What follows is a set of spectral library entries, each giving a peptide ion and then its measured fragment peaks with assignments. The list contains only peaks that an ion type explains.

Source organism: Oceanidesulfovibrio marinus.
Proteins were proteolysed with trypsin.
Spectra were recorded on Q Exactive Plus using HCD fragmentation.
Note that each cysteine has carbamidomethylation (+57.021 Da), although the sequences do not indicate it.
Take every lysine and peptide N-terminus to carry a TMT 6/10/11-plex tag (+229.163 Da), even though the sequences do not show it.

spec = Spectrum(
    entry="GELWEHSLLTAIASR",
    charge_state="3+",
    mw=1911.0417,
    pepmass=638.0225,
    x=[102.055,110.072,159.091,175.119,201.123,225.098,230.170,267.109,287.191,333.188,416.233,446.271,517.309,525.764,525.806,529.318,534.769,534.812,582.306,591.312,618.356,632.018,647.852,687.397,689.371,715.395,731.440,816.446,844.440,844.526,931.557,1068.617],
    RelativeIntensity=[10.0,100.0,15.4,17.1,4.6,8.7,23.2,5.7,14.6,8.1,8.0,9.0,15.3,44.1,10.5,24.3,57.4,11.7,23.0,14.5,47.3,27.7,7.9,5.2,8.7,21.7,42.3,7.1,56.4,29.4,43.6,6.3],
    label=["immonium E","immonium H","immonium W","y1","internal-SL","internal-HS","whole tag","internal-EH","b1","y3","b2","y4","y5","b7-H2O^2+","y10-H2O^2+","b3","b7^2+","y10^2+","b8-H2O^2+","b8^2+","y6","precursor-H2O^3+","b9^2+","a4","b10-H2O^2+","b4","y7","a5","b5","y8","y9","y10"]
)
Reliability: 99%